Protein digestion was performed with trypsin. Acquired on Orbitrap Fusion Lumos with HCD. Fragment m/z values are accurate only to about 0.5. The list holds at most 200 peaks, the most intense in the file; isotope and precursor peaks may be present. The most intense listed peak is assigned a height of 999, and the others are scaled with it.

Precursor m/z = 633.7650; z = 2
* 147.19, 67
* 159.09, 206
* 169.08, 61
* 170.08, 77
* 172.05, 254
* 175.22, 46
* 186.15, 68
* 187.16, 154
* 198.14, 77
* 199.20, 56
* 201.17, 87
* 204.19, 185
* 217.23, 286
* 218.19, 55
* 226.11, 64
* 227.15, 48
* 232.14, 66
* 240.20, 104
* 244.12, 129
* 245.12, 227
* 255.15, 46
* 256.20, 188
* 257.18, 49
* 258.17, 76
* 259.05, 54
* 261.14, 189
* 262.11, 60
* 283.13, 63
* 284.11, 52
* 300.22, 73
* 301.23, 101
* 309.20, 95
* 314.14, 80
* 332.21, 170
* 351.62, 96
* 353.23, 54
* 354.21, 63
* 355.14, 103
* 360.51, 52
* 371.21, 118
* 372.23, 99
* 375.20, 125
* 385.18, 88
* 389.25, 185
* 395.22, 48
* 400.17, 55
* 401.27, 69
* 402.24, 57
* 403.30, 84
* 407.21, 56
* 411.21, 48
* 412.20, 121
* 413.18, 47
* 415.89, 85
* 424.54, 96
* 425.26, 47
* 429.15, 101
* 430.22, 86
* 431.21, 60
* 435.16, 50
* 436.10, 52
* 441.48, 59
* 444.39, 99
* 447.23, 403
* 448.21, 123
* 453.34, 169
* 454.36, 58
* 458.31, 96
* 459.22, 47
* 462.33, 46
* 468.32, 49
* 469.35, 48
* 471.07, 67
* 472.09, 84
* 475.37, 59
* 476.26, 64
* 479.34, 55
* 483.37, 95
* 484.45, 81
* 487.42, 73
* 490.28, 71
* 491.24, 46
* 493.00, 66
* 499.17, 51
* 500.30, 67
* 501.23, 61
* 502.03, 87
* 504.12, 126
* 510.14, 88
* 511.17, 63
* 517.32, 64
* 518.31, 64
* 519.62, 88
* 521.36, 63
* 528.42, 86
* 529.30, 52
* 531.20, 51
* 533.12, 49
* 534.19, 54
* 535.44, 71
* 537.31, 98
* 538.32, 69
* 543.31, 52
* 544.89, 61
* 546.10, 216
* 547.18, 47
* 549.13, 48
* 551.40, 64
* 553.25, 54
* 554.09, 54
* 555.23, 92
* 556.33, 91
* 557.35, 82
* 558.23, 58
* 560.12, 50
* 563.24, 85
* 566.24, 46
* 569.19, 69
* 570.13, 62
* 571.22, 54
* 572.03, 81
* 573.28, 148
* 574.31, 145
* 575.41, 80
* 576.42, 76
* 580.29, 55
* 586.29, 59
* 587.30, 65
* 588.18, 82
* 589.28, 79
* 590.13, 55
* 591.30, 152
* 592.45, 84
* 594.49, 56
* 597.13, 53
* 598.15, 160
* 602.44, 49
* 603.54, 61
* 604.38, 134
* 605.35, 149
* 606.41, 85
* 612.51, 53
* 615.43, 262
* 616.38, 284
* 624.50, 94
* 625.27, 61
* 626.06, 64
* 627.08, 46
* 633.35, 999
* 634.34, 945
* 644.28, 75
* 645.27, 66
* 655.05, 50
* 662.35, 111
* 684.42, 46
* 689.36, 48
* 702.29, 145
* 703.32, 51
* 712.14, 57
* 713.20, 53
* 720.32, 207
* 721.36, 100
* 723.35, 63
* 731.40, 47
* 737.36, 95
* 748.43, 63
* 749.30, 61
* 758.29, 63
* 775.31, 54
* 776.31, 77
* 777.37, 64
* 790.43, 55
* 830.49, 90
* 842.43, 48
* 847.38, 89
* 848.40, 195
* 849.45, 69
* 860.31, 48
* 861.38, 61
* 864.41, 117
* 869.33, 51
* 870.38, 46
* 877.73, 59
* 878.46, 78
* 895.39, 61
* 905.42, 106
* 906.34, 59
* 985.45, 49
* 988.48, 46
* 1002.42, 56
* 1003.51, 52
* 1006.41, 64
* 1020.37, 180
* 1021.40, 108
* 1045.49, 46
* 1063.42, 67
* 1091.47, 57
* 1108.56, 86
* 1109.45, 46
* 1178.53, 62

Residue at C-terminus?
It is alanine (A).

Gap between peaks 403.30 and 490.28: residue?
The separation is 86.98, consistent with serine (S) at residue mass 87.03.

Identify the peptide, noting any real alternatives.
* SAPFSDGSEQGNA, 99%

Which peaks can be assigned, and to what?
159.09 = b2, 261.14 = y3, 256.20 = b3, 389.25 = y4, 204.19 = y2, 605.35 = y6, 371.21 = y4-H2O, 864.41 = y9, 662.35 = y7 or b7, 1108.56 = y11, 403.30 = b4, 878.46 = b9, 490.28 = b5, 186.15 = y2-H2O, 1063.42 = b11, 518.31 = y5, 1006.41 = b10, 777.37 = y8, 731.40 = b8-H2O, 462.33 = a5, 988.48 = b10-H2O, 1045.49 = b11-H2O, 1109.45 = y11 M+1

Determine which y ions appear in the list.
y2, y3, y4, y5, y6, y8, y9 and y11.

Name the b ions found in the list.
b2, b3, b4, b5, b9, b10 and b11.

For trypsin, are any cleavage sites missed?
Count: 0.